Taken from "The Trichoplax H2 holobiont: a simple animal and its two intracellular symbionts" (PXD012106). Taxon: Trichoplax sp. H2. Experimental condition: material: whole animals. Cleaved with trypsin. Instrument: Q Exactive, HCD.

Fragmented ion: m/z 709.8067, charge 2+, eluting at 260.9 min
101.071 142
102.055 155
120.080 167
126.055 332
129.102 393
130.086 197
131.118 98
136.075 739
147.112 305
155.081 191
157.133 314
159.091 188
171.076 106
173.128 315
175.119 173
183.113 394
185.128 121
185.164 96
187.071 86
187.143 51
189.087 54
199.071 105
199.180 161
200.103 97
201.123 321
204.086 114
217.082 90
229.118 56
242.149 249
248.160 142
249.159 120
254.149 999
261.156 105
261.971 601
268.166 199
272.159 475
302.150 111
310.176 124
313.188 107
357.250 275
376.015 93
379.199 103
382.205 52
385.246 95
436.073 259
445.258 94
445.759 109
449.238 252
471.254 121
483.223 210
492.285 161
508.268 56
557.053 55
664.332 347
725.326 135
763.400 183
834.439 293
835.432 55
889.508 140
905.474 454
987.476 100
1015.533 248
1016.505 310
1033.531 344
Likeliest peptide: ESYWQFAMDGGK (probable)
Modifications: none
Monoisotopic mass: 1417.5973 Da
Cleavages seen: 4 of 11
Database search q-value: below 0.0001
Order not shown by the fragments: E1-S2, Y3-Q5, F6-D9
Annotation:
101.071 142 Imm-Q
102.055 155 a1
120.080 167 Imm-F
126.055 332 none
129.102 393 y1-H2O
130.086 197 y1-NH3
131.118 98 none
136.075 739 Imm-Y
147.112 305 y1
155.081 191 none
157.133 314 none
159.091 188 Imm-W
171.076 106 none
173.128 315 none
175.119 173 none
183.113 394 none
185.128 121 none
185.164 96 none
187.071 86 none
187.143 51 none
189.087 54 a2
199.071 105 b2-H2O
199.180 161 none
200.103 97 none
201.123 321 none
204.086 114 none
217.082 90 b2
229.118 56 none
242.149 249 none
248.160 142 none
249.159 120 none
254.149 999 none
261.156 105 y3
261.971 601 none
268.166 199 none
272.159 475 none
302.150 111 none
310.176 124 none
313.188 107 none
357.250 275 none
376.015 93 none
379.199 103 none
382.205 52 none
385.246 95 none
436.073 259 none
445.258 94 none
445.759 109 none
449.238 252 none
471.254 121 none
483.223 210 none
492.285 161 none
508.268 56 none
557.053 55 none
664.332 347 none
725.326 135 y7
763.400 183 none
834.439 293 none
835.432 55 none
889.508 140 none
905.474 454 none
987.476 100 none
1015.533 248 none
1016.505 310 none
1033.531 344 none
Likely co-fragmented peptide: ISAIQAAVGDLMTK, 2+, precursor 709.39. Ions: 201.12 is b2, 248.16 is y2, 272.16 is b3, 379.20 is y3, 385.25 is b4, 492.29 is y4, 664.33 is y6, 763.40 is y7, 834.44 is y8, 905.47 is y9, 1033.53 is y10